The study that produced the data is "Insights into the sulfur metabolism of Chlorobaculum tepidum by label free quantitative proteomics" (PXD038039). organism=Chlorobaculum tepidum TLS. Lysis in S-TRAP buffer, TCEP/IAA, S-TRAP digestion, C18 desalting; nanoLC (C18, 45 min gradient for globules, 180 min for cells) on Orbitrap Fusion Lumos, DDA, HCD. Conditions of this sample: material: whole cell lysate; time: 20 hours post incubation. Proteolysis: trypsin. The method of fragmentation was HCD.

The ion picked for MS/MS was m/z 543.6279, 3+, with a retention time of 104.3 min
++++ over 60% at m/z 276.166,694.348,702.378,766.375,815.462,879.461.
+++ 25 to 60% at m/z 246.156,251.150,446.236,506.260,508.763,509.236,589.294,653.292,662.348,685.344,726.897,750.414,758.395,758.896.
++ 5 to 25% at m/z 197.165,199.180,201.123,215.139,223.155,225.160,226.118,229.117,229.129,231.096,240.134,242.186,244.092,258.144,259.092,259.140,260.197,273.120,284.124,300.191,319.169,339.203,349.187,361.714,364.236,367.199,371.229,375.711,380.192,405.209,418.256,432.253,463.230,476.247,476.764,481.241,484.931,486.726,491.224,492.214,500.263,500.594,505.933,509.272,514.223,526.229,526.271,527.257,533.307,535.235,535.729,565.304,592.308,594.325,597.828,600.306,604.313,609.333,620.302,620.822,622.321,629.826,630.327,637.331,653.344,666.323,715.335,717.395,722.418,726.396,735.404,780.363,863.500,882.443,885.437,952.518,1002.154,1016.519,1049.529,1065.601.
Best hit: LKEELHLLM(+15.99)TETR
Confidence in the match: 0.99
Mods: oxidation on M9
Molecular formula: C70H121N19O23S
Precursor error: +0.9 ppm
Intensity explained: 62%
Bond coverage: 11 of 12
Protein match: Transcription elongation factor GreA (greA, Q8KCH5)
Position in protein: 15-27
Observed mass: 1627.862 Da
Order not shown by the fragments: T12-R13
Marked peaks:
276.166 → y2
405.209 → y3
506.260 → y4
653.292 → y5
766.375 → y6
879.461 → y7
1016.519 → y8
508.763 → y8 2+
565.304 → y9 2+
629.826 → y10 2+
694.348 → y11 2+
758.395 → y12 2+
505.933 → y12 3+
242.186 → b2
371.229 → b3
750.414 → b6
375.711 → b6 2+
863.500 → b7
432.253 → b7 2+
259.140 → y2-NH3
589.294 → y5-CH4SO
702.378 → y6-CH4SO
815.462 → y7-CH4SO
952.518 → y8-CH4SO
476.764 → y8-CH4SO 2+
1065.601 → y9-CH4SO
533.307 → y9-CH4SO 2+
597.828 → y10-CH4SO 2+
620.822 → y10-H2O 2+
662.348 → y11-CH4SO 2+
685.344 → y11-H2O 2+
726.396 → y12-CH4SO 2+
225.160 → b2-NH3
367.199 → b6-NH3 2+
722.418 → a6
364.236 → internal LHL
380.192 → internal ELH
509.236 → internal EELH
630.327 → y10 2+ isotope
726.897 → y12-CH4SO 2+ isotope
758.896 → y12 2+ isotope